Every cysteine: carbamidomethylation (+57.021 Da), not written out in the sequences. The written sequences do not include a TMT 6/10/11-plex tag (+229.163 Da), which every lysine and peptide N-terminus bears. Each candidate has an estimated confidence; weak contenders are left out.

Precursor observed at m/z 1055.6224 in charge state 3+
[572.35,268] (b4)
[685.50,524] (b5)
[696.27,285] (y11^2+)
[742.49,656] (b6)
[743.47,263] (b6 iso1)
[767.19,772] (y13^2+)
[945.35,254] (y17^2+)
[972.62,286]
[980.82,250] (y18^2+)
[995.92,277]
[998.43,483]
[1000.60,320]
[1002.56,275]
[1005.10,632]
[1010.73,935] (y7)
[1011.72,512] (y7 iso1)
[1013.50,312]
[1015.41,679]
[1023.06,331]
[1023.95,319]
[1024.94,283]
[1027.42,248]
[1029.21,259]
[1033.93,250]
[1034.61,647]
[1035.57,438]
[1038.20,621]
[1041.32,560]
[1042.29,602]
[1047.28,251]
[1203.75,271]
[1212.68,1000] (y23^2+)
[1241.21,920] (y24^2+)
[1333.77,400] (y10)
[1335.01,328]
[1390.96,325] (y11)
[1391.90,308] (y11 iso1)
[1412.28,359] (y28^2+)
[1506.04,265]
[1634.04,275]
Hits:
1. LTAGLGPPPTAAAGLDAAGPLLPGRPQVK: 90%
Chemical formula: C138[13C]8H244N36[15N]2O39
Calculated monoisotopic mass: 3163.8487 Da
Protein match: Carboxypeptidase D (Cpd, O89001)
Precursor neutral mass: 3163.845 Da

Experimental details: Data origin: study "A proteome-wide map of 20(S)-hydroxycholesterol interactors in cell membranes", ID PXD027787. Taxonomy: Mus musculus. Experimental condition: strain: NIH3T3; material: cell lysate; extract: biotinylated 20(S)-hydroxycholesterol probe pulldown; method: TMT6plex labelling, real-time search. Protein cleavage by trypsin. Which fragmentation method? CID. Fragment tolerance: 0.5 m/z.